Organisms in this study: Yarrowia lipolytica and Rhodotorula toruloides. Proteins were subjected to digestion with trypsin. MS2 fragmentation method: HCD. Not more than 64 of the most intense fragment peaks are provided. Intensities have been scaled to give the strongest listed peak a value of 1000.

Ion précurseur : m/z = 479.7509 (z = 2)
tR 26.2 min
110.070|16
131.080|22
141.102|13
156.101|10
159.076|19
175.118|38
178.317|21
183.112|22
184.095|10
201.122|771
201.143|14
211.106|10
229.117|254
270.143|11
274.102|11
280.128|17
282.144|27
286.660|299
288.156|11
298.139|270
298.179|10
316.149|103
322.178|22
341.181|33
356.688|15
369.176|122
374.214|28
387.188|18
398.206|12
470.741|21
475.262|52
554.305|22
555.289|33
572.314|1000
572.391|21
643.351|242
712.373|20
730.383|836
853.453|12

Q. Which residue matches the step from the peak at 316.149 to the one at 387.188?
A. Difference 71.039, in line with alanine (A) (residue mass 71.037).

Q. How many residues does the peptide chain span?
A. Residues: 9.

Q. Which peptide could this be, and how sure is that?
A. DLSAPTAQR
Chance of being right: 0.99
Alternative assignments: n/a

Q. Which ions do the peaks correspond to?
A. int(SA-CO) (131.08), int(SA) (159.08), y1 (175.12), a2 (201.12), b2-H2O (211.11), b2 (229.12), int(APT) (270.14), y5++ (286.66), a3 (288.16), b3-H2O (298.14), b3 (316.15), y6++ (322.18), int(APTA) (341.18), y7-H2O++ (356.69), b4-H2O (369.18), y3 (374.21), b4 (387.19), prec-H2O++ (470.74), y4 (475.26), y5-H2O (554.31), y5-NH3 (555.29), y5 (572.31), y6 (643.35), y7-H2O (712.37), y7 (730.38)

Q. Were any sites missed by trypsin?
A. It has none.